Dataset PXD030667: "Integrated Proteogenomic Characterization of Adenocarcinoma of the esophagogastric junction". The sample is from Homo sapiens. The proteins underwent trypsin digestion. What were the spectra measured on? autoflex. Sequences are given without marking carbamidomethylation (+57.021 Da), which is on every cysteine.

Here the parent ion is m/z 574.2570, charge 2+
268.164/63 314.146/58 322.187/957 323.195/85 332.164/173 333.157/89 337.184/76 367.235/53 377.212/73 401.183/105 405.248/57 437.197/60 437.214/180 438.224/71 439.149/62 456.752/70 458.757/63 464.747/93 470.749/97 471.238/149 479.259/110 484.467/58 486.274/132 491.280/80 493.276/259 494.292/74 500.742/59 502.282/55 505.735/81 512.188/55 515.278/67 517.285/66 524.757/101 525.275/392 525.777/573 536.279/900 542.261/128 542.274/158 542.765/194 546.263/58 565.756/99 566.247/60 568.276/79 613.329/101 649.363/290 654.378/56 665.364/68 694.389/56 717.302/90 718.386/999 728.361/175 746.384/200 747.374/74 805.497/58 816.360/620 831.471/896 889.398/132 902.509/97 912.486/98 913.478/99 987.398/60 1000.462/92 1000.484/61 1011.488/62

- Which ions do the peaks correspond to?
  y2 +FR at 322.187 | y3 +D at 437.214 | y4 +V at 536.279 | y5 +I at 649.363 | y6 +S[Phospho] at 816.360 | y8 +AL at 1000.484 | y8++ at 500.742 | b3 +M[Oxidation]AL at 332.164 | y6-H3PO4 at 718.386 | y7-H3PO4 at 831.471 | y8-H3PO4 at 902.509 | b3-CH4SO at 268.164 | b4-H3PO4 at 401.183 | b6-H3PO4 at 613.329 | b7-H3PO4 at 728.361 | precursor-H3PO4++ at 525.275 | precursor-CH4SO++ at 542.261 | precursor-NH3++ at 565.756

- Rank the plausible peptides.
  M[Oxidation]ALS[Phospho]IVDFR
Chance of being right: 99%

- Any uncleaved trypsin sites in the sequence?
  No site was missed.